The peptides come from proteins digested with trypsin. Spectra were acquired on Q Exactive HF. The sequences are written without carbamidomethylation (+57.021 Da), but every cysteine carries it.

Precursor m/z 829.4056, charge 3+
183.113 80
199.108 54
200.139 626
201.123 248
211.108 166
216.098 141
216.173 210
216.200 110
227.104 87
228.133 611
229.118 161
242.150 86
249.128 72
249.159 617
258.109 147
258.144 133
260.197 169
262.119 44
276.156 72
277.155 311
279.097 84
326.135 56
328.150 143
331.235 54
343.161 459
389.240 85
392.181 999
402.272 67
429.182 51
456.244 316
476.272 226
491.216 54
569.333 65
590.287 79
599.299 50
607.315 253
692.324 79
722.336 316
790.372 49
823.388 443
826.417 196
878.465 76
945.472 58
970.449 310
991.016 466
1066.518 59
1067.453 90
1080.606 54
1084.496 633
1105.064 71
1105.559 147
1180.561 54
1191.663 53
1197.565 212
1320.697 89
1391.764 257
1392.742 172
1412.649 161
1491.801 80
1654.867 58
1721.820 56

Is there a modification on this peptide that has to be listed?
Nope.

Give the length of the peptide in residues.
21 residues in total.

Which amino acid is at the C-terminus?
The residue is lysine (K).

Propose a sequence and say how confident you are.
NLDLLQEFTSQINFTDMSIEK
Chance of being right: 99%

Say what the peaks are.
276.156 y2 | 389.240 y3 | 476.272 y4 | 607.315 y5 | 722.336 y6 | 823.388 y7 | 970.449 y8 | 1084.496 y9 | 1197.565 y10 | 599.299 y10^2 | 1412.649 y12 | 228.133 b2 | 343.161 b3 | 456.244 b4 | 569.333 b5 | 826.417 b7 | 258.144 y2-18 | 590.287 y5-17 | 1067.453 y9-17 | 1180.561 y10-17 | 211.108 b2-17 | 326.135 b3-17 | 200.139 a2 | 183.113 internal SI-18 | 201.123 internal SI | 216.098 internal SQ | 229.118 internal LD | 242.150 internal LQ | 258.109 internal QE | 262.119 internal NF

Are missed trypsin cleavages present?
None.

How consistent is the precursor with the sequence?
From the calculated m/z, 829.4088, an error of -3.9 ppm follows.

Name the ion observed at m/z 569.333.
The peak at m/z 569.333 is assigned to b5, which represents the first 5 residues (NLDLL), charge 1+.

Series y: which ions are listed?
y2, y3, y4, y5, y6, y7, y8, y9, y10 and y12.